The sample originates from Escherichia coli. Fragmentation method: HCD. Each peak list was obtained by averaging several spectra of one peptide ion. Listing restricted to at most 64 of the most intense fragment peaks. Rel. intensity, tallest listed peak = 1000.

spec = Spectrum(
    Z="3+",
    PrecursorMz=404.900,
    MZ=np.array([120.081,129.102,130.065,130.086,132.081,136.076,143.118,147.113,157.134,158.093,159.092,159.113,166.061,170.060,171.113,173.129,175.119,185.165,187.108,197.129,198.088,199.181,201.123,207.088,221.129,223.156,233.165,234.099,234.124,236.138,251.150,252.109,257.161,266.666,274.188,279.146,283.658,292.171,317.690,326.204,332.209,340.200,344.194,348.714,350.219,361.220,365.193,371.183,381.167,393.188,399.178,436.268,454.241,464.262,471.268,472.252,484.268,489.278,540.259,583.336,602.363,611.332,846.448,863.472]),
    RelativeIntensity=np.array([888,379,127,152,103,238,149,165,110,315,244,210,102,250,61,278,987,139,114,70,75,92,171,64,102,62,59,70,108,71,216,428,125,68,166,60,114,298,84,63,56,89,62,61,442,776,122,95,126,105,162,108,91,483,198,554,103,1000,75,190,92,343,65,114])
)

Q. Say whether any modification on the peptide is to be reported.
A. No, nothing to report.

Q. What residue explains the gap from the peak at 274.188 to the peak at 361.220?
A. The peaks are 87.032 apart, matching serine (S) with residue mass 87.032.

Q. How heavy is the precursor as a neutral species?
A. The neutral mass is 1211.678 Da, from (m/z − 1.00728) × 3.

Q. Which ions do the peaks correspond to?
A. 175.119 = y1 +R, 274.188 = y2 +V, 361.220 = y3 +S, 489.278 = y4 +Q, 602.363 = y5 +L, 863.472 = y7 +NF, 350.219 = b3 +VIH, 464.262 = b4 +N, 611.332 = b5 +F, 158.093 = y1-NH3, 257.161 = y2-NH3, 344.194 = y3-NH3, 471.268 = y4-H2O, 472.252 = y4-NH3, 236.138 = y4-H2O++, 846.448 = y7-NH3, 332.209 = b3-H2O, 185.165 = a2, 436.268 = a4, 583.336 = a5, 159.113 = int. SV-CO, 187.108 = int. SV, 223.156 = int. IH-CO, 251.150 = int. IH, 252.109 = int. HN, 365.193 = int. IHN, 399.178 = int. HNF, 120.081 = imm F

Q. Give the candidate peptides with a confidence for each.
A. VIHNFLQSVR (confidence 99%)

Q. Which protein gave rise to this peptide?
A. Fumarate hydratase class II (fumC, P05042), residues 365 to 374.

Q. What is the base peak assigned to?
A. The peak at m/z 489.278 is the ion y4, which here means the last 4 residues (QSVR), charge 1+.

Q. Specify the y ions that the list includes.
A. y1, y2, y3, y4, y5 and y7.

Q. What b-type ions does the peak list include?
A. b3, b4 and b5.